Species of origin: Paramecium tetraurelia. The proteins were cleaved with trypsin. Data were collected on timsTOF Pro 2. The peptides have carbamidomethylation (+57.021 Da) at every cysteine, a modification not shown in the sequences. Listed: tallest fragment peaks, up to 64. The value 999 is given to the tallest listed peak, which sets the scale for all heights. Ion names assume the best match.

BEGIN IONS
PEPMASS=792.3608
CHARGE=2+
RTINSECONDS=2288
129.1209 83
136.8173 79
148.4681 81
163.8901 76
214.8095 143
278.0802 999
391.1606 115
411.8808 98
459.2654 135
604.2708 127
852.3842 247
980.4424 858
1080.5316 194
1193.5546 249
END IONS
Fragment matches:
ion	m/z
y4+	459.2654
y7+ +YDD	852.3842
y8+ +Q	980.4424
y10+ +NV	1193.5546
b2+ +M[Dioxidation]N	278.0802
b3+ +I	391.1606
b5+ +NV	604.2708
Call: M[Dioxidation]NINVQYDDGQVR
Estimated confidence: uncertain
Neutral mass: 1582.707 Da